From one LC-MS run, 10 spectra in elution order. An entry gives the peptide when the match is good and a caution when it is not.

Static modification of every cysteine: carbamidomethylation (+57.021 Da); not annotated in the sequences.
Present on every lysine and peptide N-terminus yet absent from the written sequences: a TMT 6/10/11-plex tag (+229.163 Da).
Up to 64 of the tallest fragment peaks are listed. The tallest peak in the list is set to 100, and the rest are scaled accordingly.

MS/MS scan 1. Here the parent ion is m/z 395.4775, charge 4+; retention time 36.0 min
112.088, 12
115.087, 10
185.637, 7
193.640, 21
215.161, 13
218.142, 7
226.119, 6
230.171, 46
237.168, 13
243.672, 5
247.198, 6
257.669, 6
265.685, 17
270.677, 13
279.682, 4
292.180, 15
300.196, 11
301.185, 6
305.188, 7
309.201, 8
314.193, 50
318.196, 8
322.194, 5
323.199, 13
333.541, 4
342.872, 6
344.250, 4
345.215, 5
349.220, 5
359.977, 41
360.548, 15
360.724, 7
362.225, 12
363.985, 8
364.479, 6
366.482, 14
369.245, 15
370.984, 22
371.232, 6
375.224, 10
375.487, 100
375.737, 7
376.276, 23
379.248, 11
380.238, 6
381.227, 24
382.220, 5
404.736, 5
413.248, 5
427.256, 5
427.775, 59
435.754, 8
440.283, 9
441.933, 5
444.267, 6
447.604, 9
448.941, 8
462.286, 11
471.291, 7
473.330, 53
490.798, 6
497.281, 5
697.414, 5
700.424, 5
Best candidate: RATS(+79.97)PQRPK, moderate / RAT(+79.97)SPQRPK, very weak
Organism: Mus musculus
Peak annotations, assuming the first:
112.088,Imm-R-NH3
193.640,b1++
230.171,whole tag
237.168,y2++
270.677,b3-H2O++
279.682,b3++
314.193,b4-H3PO4++
370.984,prec-H3PO4++++
371.232,prec-H3PO4++++ iso1
376.276,y1
379.248,y4++
382.220,int(PQR)
427.775,y5++
440.283,b2-NH3
462.286,y6-H3PO4++
473.330,y2

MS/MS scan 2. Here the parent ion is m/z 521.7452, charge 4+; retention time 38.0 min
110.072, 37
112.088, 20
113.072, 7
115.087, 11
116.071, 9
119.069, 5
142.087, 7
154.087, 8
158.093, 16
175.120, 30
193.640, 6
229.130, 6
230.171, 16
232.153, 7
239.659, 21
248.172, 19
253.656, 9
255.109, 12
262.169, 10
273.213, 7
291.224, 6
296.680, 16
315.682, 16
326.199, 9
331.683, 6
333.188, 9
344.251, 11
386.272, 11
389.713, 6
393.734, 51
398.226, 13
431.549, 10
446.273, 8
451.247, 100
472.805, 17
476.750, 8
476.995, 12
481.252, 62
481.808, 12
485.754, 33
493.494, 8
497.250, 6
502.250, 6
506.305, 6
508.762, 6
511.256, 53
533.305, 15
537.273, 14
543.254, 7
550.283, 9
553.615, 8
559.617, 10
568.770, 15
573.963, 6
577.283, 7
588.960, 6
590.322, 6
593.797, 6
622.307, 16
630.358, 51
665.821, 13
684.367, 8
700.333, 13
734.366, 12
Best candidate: RHS(+79.97)SGSM(+15.99)DDRPSISAR, moderate / RHSS(+79.97)GSM(+15.99)DDRPSISAR, very weak / RHSSGS(+79.97)M(+15.99)DDRPSISAR, very weak
Organism: Mus musculus
Peak annotations, assuming the first:
110.072,Imm-H
112.088,Imm-R-NH3
158.093,y1-NH3
175.120,y1
193.640,b1++
229.130,y2-NH3
230.171,whole tag
253.656,b2-NH3++
262.169,b2++
296.680,b3-H3PO4++
315.682,y6++
333.188,y3
386.272,b1
393.734,y7++
446.273,y4
451.247,y8++
497.250,prec-H3PO4++++
506.305,b2-NH3
508.762,y9++
533.305,y5
543.254,b8-H3PO4++
630.358,y6

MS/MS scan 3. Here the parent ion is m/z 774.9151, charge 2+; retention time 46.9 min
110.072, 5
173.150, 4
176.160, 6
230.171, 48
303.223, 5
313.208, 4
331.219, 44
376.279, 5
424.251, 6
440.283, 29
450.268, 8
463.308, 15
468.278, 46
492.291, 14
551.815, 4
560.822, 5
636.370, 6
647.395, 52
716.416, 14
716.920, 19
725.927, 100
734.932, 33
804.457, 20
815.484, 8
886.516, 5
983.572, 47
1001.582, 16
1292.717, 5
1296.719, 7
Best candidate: THPAVS(+79.97)PSSK, very strong
PTMs: phosphorylation on S6 | Organism: Mus musculus | Order not fixed by the main ion series: P3-A4, V5-S6, P7-S8
Peak annotations:
110.072,Imm-H
230.171,whole tag
303.223,a1
331.219,b1
376.279,y1
440.283,a2
450.268,b2-H2O
463.308,y2
468.278,b2
492.291,y8-H3PO4++
560.822,y9-H3PO4++
636.370,b4
647.395,y4
716.416,y5-H3PO4
725.927,prec-H3PO4++
804.457,b6-H3PO4
815.484,y6-H3PO4
886.516,y7-H3PO4
983.572,y8-H3PO4

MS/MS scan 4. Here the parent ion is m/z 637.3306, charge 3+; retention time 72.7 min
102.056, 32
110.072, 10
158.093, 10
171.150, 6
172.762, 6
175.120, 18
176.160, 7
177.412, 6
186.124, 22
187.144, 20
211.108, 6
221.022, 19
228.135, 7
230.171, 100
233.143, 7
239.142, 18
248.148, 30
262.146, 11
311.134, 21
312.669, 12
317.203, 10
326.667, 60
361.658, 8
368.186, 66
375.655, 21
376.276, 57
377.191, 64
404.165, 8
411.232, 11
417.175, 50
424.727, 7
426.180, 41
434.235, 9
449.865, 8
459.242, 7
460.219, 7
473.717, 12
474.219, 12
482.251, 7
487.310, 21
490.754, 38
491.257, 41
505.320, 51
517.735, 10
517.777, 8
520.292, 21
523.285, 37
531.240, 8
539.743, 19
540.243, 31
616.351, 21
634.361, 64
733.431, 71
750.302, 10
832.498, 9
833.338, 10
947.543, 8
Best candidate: SS(+79.97)HETLNVVEEK, strong / S(+79.97)SHETLNVVEEK, very weak
PTMs: phosphorylation on S2 | Organism: Mus musculus | Order not fixed by the main ion series: S2-H3, L6-N7
Peak annotations, assuming the first:
102.056,Imm-E
110.072,Imm-H
228.135,int(LN)
230.171,whole tag
262.146,b3-H3PO4++
311.134,b3++
317.203,b1
326.667,b4-H3PO4++
375.655,b4++
376.276,y1
377.191,b5-H3PO4++
417.175,b5-H2O++
426.180,b5++
473.717,b6-H2O++
474.219,b6-H2O++ iso1
487.310,y2-H2O
490.754,b7-H3PO4++
491.257,b7-H3PO4++ iso1
505.320,y2
523.285,b3-H3PO4
539.743,b7++
616.351,y3-H2O
634.361,y3
733.431,y4
750.302,b4
832.498,y5
833.338,b5-H2O

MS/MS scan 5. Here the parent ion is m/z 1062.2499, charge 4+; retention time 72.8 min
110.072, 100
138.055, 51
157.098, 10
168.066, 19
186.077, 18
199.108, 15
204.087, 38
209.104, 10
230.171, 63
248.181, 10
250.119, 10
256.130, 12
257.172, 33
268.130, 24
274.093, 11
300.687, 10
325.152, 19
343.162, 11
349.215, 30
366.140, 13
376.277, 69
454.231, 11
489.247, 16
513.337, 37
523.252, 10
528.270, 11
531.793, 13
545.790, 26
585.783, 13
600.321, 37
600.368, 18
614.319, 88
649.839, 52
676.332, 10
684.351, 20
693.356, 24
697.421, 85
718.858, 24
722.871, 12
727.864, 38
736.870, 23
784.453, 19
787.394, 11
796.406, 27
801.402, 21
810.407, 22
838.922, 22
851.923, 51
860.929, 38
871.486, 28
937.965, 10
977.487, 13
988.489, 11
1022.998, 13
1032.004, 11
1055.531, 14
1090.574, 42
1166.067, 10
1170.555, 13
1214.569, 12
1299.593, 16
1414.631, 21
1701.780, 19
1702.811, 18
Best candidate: SRGEGSSSLHASSFTPGTSPTSVSSLDEDS(+79.97)DSSPSHK, strong
PTMs: phosphorylation on S30 | Organism: Mus musculus | Order not fixed by the main ion series: S1-S8, P16-G17, P20-D31
Peak annotations:
110.072,Imm-H
199.108,int(TP)
209.104,int(HA)
230.171,whole tag
256.130,int(TPG)
257.172,y2++
300.687,y3++
343.162,int(PGTS)
349.215,y4++
376.277,y1
489.247,b8++
513.337,y2
528.270,y8-H3PO4++
545.790,b9++
585.783,y9-H3PO4++
600.368,y3
614.319,b10++
649.839,b11++
684.351,b12-H2O++
693.356,b12++
697.421,y4
727.864,b13-H2O++
736.870,b13++
784.453,y5
801.402,b14-H2O++
810.407,b14++
851.923,b15-H2O++
860.929,b15++
871.486,y6
937.965,b17++
977.487,b8
988.489,b18++
1022.998,b19-H2O++
1032.004,b19++
1055.531,y8-H3PO4
1090.574,b9
1166.067,b22-NH3++
1170.555,y9-H3PO4
1214.569,y22-H3PO4++
1299.593,y10-H3PO4
1414.631,y11-H3PO4
1701.780,y14-H3PO4

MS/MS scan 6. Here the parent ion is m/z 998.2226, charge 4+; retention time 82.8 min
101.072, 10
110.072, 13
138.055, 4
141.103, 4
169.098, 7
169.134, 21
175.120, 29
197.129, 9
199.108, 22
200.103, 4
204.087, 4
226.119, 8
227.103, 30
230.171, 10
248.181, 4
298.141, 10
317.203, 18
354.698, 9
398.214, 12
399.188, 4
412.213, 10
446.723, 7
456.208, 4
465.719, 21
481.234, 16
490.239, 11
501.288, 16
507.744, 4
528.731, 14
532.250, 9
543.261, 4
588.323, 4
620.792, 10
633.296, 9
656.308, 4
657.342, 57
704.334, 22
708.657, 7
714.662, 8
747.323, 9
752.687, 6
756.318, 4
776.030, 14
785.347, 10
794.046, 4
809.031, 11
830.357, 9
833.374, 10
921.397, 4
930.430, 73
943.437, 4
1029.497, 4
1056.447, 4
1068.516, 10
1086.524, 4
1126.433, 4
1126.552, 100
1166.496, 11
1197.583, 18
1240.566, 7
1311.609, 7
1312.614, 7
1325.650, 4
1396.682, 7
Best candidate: SPSSS(+79.97)PSSSAPEPQHSEHNLAAVAQAPVPEATGGAGDR, strong
PTMs: phosphorylation on S5 | Organism: Mus musculus | Order not fixed by the main ion series: P2-S3, S5-N19, L20-V23, G33-D37
Peak annotations:
101.072,Imm-Q
110.072,Imm-H
141.103,int(AP-CO)
169.098,int(AP)
169.134,int(PV-CO)
175.120,y1
197.129,int(PV)
199.108,int(PE-CO)
200.103,int(AQ)
226.119,int(PQ)
227.103,int(PE)
230.171,whole tag
298.141,int(APE)
317.203,b1
399.188,int(PEAT)
456.208,int(PEATG)
465.719,y10++
501.288,b3
532.250,y6
588.323,b4
633.296,y7
657.342,b5-H3PO4
704.334,y8
747.323,b19+++
833.374,y9
921.397,b7-H2O
930.430,y10
1029.497,y11
1086.524,b10-H3PO4
1126.552,y12
1166.496,b10-H2O
1197.583,y13
1312.614,b12-H3PO4
1325.650,y14
1396.682,y15

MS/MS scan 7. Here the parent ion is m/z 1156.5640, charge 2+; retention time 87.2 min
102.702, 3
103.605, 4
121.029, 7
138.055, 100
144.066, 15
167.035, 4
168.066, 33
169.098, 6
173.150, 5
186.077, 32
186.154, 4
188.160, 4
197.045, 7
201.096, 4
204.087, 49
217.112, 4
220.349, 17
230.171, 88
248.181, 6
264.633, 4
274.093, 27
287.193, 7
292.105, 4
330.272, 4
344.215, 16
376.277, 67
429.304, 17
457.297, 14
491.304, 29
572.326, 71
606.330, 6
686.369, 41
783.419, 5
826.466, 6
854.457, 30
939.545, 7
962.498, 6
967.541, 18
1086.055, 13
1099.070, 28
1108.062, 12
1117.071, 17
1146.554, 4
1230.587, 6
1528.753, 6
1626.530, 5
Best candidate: GGIDNPAITS(+79.97)DQEVDDK, strong / GGIDNPAIT(+79.97)SDQEVDDK, very weak
PTMs: phosphorylation on S10 | Organism: Mus musculus | Order not fixed by the main ion series: T9-D11, Q12-V14
Peak annotations, assuming the first:
230.171,whole tag
287.193,b1
344.215,b2
376.277,y1
429.304,a3
457.297,b3
491.304,y2
572.326,b4
606.330,y3
686.369,b5
783.419,b6
826.466,a7
854.457,b7
939.545,a8
962.498,y6
967.541,b8
1146.554,y8-H3PO4

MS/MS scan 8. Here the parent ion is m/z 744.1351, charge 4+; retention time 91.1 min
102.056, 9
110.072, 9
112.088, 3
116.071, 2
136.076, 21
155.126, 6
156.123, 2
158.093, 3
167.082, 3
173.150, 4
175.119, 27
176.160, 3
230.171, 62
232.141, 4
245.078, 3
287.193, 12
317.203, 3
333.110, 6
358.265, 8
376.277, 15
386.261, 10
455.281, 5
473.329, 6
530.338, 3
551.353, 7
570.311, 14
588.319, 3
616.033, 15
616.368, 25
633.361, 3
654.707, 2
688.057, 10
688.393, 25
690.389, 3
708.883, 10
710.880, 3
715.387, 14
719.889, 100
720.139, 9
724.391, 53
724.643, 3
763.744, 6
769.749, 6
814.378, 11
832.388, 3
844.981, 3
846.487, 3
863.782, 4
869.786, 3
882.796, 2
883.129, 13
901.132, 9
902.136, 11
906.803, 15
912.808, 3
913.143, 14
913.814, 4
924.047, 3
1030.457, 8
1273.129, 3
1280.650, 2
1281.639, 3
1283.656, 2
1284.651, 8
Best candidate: GVS(+79.97)DEDTDEEKETLKNQLR, weak / GVSDEDT(+79.97)DEEKETLKNQLR, very weak
Organism: Mus musculus
Peak annotations, assuming the first:
102.056,Imm-E
112.088,Imm-R-NH3
158.093,y1-NH3
175.119,y1
230.171,whole tag
287.193,b1
358.265,a2
386.261,b2
455.281,b3-H3PO4
551.353,y7++
570.311,b4-H3PO4
616.033,y11+++
616.368,y11+++ iso1
688.057,y13+++
688.393,y13+++ iso1
814.378,b6-H3PO4
1030.457,b8-H3PO4

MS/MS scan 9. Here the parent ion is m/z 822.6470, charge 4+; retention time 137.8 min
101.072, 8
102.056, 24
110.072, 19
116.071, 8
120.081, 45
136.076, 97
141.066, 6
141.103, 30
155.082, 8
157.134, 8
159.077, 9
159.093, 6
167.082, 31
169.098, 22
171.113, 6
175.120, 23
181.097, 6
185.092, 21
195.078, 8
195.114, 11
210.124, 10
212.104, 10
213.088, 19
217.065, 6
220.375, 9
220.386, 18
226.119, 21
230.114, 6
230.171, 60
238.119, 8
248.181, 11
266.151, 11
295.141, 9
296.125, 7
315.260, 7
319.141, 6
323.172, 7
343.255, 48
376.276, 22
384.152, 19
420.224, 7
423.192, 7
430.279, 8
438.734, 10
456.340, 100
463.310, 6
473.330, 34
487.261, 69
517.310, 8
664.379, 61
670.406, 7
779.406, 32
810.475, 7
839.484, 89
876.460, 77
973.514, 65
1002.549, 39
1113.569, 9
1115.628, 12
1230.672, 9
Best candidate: LLPNGDYLNM(+15.99)S(+79.97)PSEAGTAGTPPDFSAALR, weak / LLPNGDYLNM(+15.99)SPSEAGTAGT(+79.97)PPDFSAALR, very weak / LLPNGDYLNM(+15.99)SPS(+79.97)EAGTAGTPPDFSAALR, very weak / LLPNGDYLNM(+15.99)SPSEAGT(+79.97)AGTPPDFSAALR, very weak
Organism: Mus musculus
Peak annotations, assuming the first:
102.056,Imm-E
120.081,Imm-F
136.076,Imm-Y
141.066,int(GT-H2O)
159.077,int(GT)
167.082,int(PS-H2O)
175.120,y1
185.092,int(PS)
195.114,int(PP)
212.104,int(PN)
213.088,int(PD)
230.114,int(AGT)
230.171,whole tag
315.260,a1
343.255,b1
384.152,int(PNGD)
430.279,y4
438.734,y8++
456.340,b2
487.261,y9++
517.310,y5
664.379,y6
779.406,y7
839.484,b6
876.460,y8
973.514,y9
1002.549,b7
1113.569,y11-H2O
1115.628,b8

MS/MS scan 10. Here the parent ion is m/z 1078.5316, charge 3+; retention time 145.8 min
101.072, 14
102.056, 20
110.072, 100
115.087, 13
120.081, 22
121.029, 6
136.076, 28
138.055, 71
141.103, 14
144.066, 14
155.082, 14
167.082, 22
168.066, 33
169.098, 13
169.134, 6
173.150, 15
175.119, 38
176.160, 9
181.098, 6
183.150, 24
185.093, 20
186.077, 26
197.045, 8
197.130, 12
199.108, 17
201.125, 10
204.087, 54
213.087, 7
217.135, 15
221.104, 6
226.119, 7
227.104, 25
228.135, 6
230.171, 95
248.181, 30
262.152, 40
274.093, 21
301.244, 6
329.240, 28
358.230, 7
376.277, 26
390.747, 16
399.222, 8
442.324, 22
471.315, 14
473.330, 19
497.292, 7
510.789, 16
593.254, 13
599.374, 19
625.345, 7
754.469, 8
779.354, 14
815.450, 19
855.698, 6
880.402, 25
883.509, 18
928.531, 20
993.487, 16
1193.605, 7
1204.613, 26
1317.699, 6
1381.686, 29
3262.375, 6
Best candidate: GAIQSELM(+15.99)EITGS(+79.97)PISTTVLTSVSEDSR, strong / GAIQSELM(+15.99)EIT(+79.97)GSPISTTVLTSVSEDSR, very weak
PTMs: oxidation on M8 and phosphorylation on S13 | Organism: Mus musculus | Order not fixed by the main ion series: G1-A2, S5-E6, M8-E9, T11-I15, S16-T17, T18-V19, S22-V23, S24-D26
Peak annotations, assuming the first:
101.072,Imm-Q
102.056,Imm-E
175.119,y1
230.171,whole tag
262.152,y2
358.230,b2
399.222,int(PIST)
471.315,b3
593.254,y5
599.374,b4
779.354,y7
815.450,b6
880.402,y8
928.531,b7
993.487,y9
1193.605,y11
1204.613,b9
1317.699,b10
1381.686,y13

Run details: The specimen is from Mus musculus. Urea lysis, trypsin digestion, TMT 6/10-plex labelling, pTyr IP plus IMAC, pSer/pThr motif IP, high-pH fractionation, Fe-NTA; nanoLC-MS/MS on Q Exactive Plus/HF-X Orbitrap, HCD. Sample conditions: method: TMT labelled, phosphopeptide enrichment, LC-MS/MS. Proteins were subjected to digestion with trypsin. Fragmentation mode: HCD.